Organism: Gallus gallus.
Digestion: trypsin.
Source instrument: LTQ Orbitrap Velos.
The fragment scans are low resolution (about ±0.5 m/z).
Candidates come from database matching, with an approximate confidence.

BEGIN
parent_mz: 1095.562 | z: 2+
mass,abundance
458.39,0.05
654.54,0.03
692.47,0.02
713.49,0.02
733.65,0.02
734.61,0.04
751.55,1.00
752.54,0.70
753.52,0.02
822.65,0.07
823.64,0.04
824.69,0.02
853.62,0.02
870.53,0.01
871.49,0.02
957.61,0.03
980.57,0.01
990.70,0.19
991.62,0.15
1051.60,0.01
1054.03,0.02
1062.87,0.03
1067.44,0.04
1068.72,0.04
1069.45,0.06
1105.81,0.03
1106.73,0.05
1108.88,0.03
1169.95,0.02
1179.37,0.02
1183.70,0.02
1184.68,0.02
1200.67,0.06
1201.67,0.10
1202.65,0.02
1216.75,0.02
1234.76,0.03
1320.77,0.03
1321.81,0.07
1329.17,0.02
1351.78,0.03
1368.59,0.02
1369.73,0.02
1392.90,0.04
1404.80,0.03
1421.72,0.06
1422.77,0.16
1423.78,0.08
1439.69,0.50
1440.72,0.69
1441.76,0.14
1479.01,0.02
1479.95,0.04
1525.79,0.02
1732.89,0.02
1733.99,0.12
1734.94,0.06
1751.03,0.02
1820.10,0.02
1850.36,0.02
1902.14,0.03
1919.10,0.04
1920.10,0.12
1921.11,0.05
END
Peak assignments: y4 458.39, y6 654.54, y7-H2O 733.65, y7-NH3 734.61, y7 751.55, y8 822.65, y8 13C 823.64, b9 870.53, b10 957.61, y10 990.70, y10 13C 991.62, b11-NH3 1068.72, y11 1105.81, b12 1200.67, y12-NH3 1216.75, y13 1320.77, b14-NH3 1351.78, b15-H2O 1421.72, b15-NH3 1422.77, b15-NH3 13C 1423.78, b15 1439.69, b20-NH3 1902.14, b20 1919.10
Ranking:
#1 VQNVAAESASQDPAAPPVSVPR, 99%
PTMs: none
Elemental formula: C93H152N28O33
Cleavages seen: 9 of 21
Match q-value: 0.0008
From protein: DNA topoisomerase 2-alpha (TOP2A, O42130)
Measured neutral mass: 2189.109 Da